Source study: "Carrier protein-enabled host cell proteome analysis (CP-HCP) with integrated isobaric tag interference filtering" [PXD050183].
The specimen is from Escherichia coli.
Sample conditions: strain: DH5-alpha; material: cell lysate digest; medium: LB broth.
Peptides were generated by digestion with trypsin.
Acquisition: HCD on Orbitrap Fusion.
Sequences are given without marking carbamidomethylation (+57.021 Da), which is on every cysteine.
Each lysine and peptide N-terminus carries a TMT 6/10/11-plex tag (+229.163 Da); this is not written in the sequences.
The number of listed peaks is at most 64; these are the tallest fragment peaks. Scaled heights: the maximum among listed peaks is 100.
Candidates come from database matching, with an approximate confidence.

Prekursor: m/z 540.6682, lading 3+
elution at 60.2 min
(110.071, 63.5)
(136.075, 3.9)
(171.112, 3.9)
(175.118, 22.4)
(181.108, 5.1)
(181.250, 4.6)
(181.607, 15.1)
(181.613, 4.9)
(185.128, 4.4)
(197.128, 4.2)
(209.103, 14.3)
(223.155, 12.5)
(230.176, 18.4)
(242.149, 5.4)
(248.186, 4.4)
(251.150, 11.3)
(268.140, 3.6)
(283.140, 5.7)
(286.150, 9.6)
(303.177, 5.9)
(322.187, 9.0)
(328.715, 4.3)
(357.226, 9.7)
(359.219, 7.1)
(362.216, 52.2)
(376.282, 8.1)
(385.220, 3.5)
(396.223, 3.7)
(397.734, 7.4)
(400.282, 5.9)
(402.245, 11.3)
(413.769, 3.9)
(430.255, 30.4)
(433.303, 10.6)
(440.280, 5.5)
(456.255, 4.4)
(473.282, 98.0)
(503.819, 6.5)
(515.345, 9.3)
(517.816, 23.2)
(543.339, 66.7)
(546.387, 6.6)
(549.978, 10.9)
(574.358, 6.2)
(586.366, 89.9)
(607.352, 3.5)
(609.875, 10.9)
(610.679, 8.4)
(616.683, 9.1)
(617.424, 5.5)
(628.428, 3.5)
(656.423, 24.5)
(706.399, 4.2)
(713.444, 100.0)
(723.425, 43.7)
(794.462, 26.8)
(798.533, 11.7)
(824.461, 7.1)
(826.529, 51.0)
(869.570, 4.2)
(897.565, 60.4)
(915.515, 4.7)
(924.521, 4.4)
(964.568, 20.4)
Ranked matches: {"EALIGLAHIAVQR": "high, 99%"}
Mods: only the fixed ones
Molecular formula: C70[13C]4H127N20[15N]O19
Theoretical neutral mass: 1618.9722 Da
Backbone bonds with an ion: 12 of 12
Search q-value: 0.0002
Order taken from the database: none
Assignments:
(110.071, 63.5) immonium H
(136.075, 3.9) unknown
(171.112, 3.9) int IG
(175.118, 22.4) y1
(181.108, 5.1) int AH-CO
(181.250, 4.6) unknown
(181.607, 15.1) unknown
(181.613, 4.9) unknown
(185.128, 4.4) int AL
(197.128, 4.2) unknown
(209.103, 14.3) int AH
(223.155, 12.5) int HI-CO
(230.176, 18.4) unknown
(242.149, 5.4) int GLA
(248.186, 4.4) unknown
(251.150, 11.3) int HI
(268.140, 3.6) unknown
(283.140, 5.7) unknown
(286.150, 9.6) y2-NH3
(303.177, 5.9) y2
(322.187, 9.0) int LAH
(328.715, 4.3) unknown
(357.226, 9.7) unknown
(359.219, 7.1) b1
(362.216, 52.2) y6++
(376.282, 8.1) unknown
(385.220, 3.5) y3-NH3
(396.223, 3.7) unknown
(397.734, 7.4) y7++
(400.282, 5.9) unknown
(402.245, 11.3) y3
(413.769, 3.9) unknown
(430.255, 30.4) b2
(433.303, 10.6) unknown
(440.280, 5.5) unknown
(456.255, 4.4) y4-NH3
(473.282, 98.0) y4
(503.819, 6.5) unknown
(515.345, 9.3) a3
(517.816, 23.2) b8++
(543.339, 66.7) b3
(546.387, 6.6) unknown
(549.978, 10.9) unknown
(574.358, 6.2) b9++
(586.366, 89.9) y5
(607.352, 3.5) unknown
(609.875, 10.9) b10++
(610.679, 8.4) unknown
(616.683, 9.1) unknown
(617.424, 5.5) unknown
(628.428, 3.5) a4
(656.423, 24.5) b4
(706.399, 4.2) y6-NH3
(713.444, 100.0) b5
(723.425, 43.7) y6
(794.462, 26.8) y7
(798.533, 11.7) a6
(824.461, 7.1) unknown
(826.529, 51.0) b6
(869.570, 4.2) a7
(897.565, 60.4) b7
(915.515, 4.7) unknown
(924.521, 4.4) unknown
(964.568, 20.4) y9